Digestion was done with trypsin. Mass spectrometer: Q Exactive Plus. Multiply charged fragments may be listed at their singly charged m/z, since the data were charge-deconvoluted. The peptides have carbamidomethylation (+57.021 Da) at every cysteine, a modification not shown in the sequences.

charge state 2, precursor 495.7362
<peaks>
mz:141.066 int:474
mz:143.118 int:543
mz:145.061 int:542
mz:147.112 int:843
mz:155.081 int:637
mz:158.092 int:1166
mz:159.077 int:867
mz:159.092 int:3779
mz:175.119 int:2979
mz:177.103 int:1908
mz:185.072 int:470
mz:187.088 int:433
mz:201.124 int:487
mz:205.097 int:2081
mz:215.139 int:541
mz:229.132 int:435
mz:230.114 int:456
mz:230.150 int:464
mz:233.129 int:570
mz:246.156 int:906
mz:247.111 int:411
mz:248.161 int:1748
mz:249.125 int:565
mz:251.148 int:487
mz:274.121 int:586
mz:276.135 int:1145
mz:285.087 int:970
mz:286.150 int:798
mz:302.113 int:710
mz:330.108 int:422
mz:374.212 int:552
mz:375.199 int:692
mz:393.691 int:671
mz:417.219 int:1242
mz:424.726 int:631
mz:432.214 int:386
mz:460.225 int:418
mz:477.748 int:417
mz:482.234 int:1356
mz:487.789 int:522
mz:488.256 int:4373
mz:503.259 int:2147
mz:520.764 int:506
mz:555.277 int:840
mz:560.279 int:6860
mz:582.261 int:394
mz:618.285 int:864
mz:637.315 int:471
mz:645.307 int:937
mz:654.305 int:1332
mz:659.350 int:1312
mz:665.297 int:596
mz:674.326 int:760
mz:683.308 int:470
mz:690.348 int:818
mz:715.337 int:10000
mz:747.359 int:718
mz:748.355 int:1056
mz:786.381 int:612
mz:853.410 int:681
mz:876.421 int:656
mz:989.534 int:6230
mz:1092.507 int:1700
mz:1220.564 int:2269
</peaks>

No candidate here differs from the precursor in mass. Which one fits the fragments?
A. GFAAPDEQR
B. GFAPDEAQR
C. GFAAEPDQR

B, sequence GFAPDEAQR. Counting the matched b and y ions gives 7 for A, 9 for B and 6 for C.

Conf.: near certain, 99%
Peak identities: 158.092 y1-NH3, 175.119 y1, 177.103 a2, 187.088 b2-H2O, 205.097 b2, 276.135 b3, 286.150 y2-NH3, 374.212 y3, 393.691 y7^2+, 503.259 y4, 618.285 y5, 715.337 y6, 786.381 y7